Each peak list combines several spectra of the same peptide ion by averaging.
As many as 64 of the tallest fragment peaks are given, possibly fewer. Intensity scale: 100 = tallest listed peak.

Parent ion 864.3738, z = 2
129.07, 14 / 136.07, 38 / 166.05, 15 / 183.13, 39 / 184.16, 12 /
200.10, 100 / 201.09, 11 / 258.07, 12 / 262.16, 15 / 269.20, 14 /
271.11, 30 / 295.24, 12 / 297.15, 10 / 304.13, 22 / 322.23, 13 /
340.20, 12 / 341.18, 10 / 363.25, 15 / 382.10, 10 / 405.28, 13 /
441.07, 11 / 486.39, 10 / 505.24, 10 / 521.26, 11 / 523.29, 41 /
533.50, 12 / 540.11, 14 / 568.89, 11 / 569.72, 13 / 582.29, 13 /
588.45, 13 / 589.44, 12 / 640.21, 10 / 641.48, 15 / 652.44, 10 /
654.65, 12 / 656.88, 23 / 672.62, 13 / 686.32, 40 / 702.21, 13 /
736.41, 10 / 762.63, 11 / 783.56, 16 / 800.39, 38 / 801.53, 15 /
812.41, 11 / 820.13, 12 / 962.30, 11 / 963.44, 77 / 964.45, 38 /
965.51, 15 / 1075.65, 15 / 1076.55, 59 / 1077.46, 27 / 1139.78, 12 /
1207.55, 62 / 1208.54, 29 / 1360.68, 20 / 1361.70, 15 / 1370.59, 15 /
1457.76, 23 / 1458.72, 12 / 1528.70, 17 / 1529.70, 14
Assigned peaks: b2 at 200.10 | y7 at 963.44 | y9 at 1207.55 | y8 at 1076.55 | y4 at 523.29 | y5 at 686.32 | b2-NH3 at 183.13 | imm(Y) at 136.07 | y7 iso1 at 964.45 | y6 at 800.39 | b3 at 271.11 | y9 iso1 at 1208.54 | y8 iso1 at 1077.46 | y11 at 1457.76 | y12 at 1528.70 | y3 at 363.25 | y10 at 1370.59 | y2 at 262.16 | y6 iso1 at 801.53 | y12 iso1 at 1529.70 | y1-H2O at 129.07 | b4-H2O at 340.20 | y11 iso1 at 1458.72 | b5 at 521.26 | y4-H2O at 505.24 | b6 at 652.44
Call: AQASYMIYNYC(cam)TDK, firm, 99%
Molecular formula: C75H110N18O25S2
Matched intensity: 62%
Cleavages seen: 11 of 13
Residues the ladder does not order: A1-Q2, D13-K14

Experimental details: The biological source of the sample is Zea mays. Fragmentation mode: HCD. Fragment masses are of low resolution, good to about 0.5 m/z.